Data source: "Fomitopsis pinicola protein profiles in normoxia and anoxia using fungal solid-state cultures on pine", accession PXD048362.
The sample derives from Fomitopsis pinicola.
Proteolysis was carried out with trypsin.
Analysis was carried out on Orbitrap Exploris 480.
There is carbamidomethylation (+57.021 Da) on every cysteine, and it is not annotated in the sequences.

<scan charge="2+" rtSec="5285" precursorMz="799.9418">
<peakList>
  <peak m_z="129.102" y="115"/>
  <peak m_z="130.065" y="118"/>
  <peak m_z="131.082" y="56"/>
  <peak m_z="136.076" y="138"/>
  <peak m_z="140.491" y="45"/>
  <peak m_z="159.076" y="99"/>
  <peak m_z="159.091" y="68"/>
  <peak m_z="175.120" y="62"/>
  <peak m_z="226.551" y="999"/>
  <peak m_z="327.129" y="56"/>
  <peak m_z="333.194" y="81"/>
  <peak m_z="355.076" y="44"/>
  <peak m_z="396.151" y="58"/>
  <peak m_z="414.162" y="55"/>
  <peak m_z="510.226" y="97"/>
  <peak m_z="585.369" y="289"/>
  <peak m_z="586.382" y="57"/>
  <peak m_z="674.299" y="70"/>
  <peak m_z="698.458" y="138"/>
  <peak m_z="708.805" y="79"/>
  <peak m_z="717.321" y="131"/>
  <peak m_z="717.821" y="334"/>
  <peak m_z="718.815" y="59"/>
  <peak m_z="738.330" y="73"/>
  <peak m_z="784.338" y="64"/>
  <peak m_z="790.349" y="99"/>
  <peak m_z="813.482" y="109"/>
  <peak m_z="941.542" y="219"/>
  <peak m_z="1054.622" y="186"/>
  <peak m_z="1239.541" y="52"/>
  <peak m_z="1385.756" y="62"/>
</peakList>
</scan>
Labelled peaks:
175.120 → y1
585.369 → y5
698.458 → y6
813.482 → y7
941.542 → y8
1054.622 → y9
327.129 → b3-H2O
414.162 → b4-H2O
Suggested sequence: ENTSLLQDIPLSLR, probability 90%
Modifications: none | Elemental formula: C69H119N19O24 | Monoisotopic mass: 1597.8675 Da | Explained intensity: 27% | Order not fixed by the main ion series: E1-L5, P10-L13